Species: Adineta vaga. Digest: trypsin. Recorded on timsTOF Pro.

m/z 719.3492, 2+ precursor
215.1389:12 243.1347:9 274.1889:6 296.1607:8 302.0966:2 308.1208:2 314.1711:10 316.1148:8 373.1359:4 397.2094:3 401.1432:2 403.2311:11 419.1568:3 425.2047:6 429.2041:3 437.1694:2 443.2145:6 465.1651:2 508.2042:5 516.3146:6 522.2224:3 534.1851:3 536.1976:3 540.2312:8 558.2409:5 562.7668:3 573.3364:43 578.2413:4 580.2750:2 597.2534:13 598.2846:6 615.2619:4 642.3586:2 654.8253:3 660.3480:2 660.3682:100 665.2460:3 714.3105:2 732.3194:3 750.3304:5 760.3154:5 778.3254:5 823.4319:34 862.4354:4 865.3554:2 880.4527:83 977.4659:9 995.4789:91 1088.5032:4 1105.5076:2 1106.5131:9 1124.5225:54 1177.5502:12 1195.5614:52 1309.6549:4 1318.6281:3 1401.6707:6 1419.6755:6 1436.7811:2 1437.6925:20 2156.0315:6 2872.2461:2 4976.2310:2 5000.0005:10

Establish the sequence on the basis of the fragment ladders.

Precursor m/z = 719.3492, charge = 2+, neutral mass = 1436.684 Da.

The y series goes from the C-terminus, and its starting value is water plus a proton (19.018):
y2 274.1889: +255.1711 = maybe R + V; order not shown
y3 403.2311: +129.0422 = E
y4 516.3146: +113.0835 = L/I
y5 573.3364: +57.0218 = G
y6 660.3682: +87.0318 = S
y7 823.4319: +163.0637 = Y
y8 880.4527: +57.0208 = G
y9 995.4789: +115.0262 = D
y10 1124.5225: +129.0436 = E
y11 1195.5614: +71.0389 = A
MH+ - last y ion: 242.13 = maybe E + L/I, or K + N; order not shown

Beginning at a proton (1.007), read the b ions from the N-terminus:
b2 243.1347: +242.1274 = maybe E + L/I, or K + N; order not shown
b3 314.1711: +71.0364 = A
b4 443.2145: +129.0434 = E
b5 558.2409: +115.0264 = D
b6 615.2619: +57.0210 = G
b7 778.3254: +163.0635 = Y
b8 865.3554: +87.0300 = S

Sequence with mass gaps: {242.1274}AEDGYSGLE{255.1711}. Read L as L or I.

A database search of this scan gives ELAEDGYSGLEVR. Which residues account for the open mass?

242.1274 Da is EL, whose residues add up to 242.127.
255.1711 Da is VR, whose residues add up to 255.170.
The peptide's calculated mass is 1436.678 Da.

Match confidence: high, 99%
Peak labels: y2 at 274.19, y3 at 403.23, y4 at 516.31, y5 at 573.34, y6 at 660.37, y7 at 823.43, y8 at 880.45, y9 at 995.48, y10 at 1124.52, y10^2+ at 562.77, y11 at 1195.56, y11^2+ at 598.28, y12^2+ at 654.83, b2 at 243.13, b3 at 314.17, b4 at 443.21, b5 at 558.24, b6 at 615.26, b7 at 778.33, b8 at 865.36, y6-18 at 642.36, y8-18 at 862.44, y9-18 at 977.47, y10-18 at 1106.51, y11-18 at 1177.55, b3-18 at 296.16, b4-18 at 425.20, b5-18 at 540.23, b6-18 at 597.25, b7-18 at 760.32, a2 at 215.14, a7 at 750.33, p at 1437.69, internal EDG at 302.10, internal AED at 316.11, internal AEDG at 373.14, internal EDGY at 465.17